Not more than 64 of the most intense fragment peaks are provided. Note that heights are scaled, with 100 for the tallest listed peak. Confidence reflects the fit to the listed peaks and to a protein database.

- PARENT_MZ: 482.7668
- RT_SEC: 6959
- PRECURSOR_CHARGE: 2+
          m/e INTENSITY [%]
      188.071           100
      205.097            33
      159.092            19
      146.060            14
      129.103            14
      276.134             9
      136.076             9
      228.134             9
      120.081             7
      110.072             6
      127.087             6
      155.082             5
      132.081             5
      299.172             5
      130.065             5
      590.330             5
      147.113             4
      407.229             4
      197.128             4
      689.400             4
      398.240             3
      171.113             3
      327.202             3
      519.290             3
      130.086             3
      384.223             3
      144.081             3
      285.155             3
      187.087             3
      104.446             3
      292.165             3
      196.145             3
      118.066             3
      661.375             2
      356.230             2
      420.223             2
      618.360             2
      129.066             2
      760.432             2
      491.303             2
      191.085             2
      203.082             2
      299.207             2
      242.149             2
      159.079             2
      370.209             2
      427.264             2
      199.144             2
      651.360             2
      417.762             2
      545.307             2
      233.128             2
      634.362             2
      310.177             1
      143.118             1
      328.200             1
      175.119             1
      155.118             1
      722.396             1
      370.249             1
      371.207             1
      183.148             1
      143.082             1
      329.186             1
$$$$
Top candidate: YKGAVVAAW [0.99]
Modifications: none | Molecular formula: C47H69N11O11 | Explained intensity: 30% | Bonds covered: 6 of 8 | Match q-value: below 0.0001 | Order taken from the database: Y1-K2, G3-A4
Matched peaks: 205.10: y1; 276.13: y2; 545.31: y5; 292.17: b2; 420.22: b4; 519.29: b5; 618.36: b6; 689.40: b7; 760.43: b8; 187.09: y1-H2O; 228.13: int GAV; 242.15: int VAA; 327.20: int GAVV; 356.23: int KGAV; 136.08: Imm-Y; 159.09: Imm-W

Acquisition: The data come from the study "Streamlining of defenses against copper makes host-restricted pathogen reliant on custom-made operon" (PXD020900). Sample organism: Bordetella bronchiseptica. Peptides were produced with trypsin as the protease. The mass spectrometer was Q Exactive.